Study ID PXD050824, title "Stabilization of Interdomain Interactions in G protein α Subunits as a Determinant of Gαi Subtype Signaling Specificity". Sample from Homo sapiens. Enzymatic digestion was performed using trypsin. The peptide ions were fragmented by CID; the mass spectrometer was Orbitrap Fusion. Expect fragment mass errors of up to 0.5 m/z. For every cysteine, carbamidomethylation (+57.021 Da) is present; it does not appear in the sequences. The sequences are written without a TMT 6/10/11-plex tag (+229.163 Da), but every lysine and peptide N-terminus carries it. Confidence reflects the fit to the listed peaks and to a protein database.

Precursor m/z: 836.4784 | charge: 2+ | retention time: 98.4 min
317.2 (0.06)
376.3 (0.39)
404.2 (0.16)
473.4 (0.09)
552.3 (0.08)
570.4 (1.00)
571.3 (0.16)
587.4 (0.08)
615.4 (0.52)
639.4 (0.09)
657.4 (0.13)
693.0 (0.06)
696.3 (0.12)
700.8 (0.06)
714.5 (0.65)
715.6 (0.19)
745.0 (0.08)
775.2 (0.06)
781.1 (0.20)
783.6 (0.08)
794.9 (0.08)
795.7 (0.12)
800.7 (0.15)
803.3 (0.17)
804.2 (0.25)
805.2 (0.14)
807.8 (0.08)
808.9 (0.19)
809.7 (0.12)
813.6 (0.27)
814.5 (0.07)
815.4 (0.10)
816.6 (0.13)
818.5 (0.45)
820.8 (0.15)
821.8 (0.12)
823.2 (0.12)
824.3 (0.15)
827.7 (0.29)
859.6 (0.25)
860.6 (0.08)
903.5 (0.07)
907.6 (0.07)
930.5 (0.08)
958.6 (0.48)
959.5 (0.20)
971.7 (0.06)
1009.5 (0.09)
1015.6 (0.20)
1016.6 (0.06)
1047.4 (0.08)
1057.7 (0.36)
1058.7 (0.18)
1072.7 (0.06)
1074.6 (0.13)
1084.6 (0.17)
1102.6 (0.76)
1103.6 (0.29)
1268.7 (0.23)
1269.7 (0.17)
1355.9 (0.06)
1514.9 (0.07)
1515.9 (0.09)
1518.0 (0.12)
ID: SSPNPFVGSPPK
Probability: 0.99
Competing matches: -
Modifications: only the fixed ones | Molecular formula: C71[13C]8H124N16[15N]2O21 | Theoretical neutral mass: 1670.9398 Da | Error: +1.5 ppm | Explained intensity: 66% | Backbone bonds with an ion: 8 of 11 | Protein: Disabled homolog 2 (DAB2, P98082) | Protein positions: 393-404 | Species: Homo sapiens | Precursor neutral mass: 1670.942 Da
Peaks accounted for: {"473.4": "y2+", "570.4": "y3+", "657.4": "y4+", "714.5": "y5+", "813.6": "y6+", "1057.7": "y8+", "1268.7": "y10+", "1355.9": "y11+", "317.2": "b1+", "404.2": "b2+", "615.4": "b4+", "859.6": "b6+", "958.6": "b7+", "1015.6": "b8+", "1102.6": "b9+", "639.4": "y4-H2O+", "1084.6": "b9-H2O+", "587.4": "a4+", "930.5": "a7+", "1074.6": "a9+", "376.3": "y1+ or a2+", "827.7": "prec-H2O++", "571.3": "y3+ isotope", "715.6": "y5+ isotope", "814.5": "y6+ isotope", "860.6": "b6+ isotope", "959.5": "b7+ isotope", "1016.6": "b8+ isotope", "1058.7": "y8+ isotope", "1103.6": "b9+ isotope", "1269.7": "y10+ isotope"}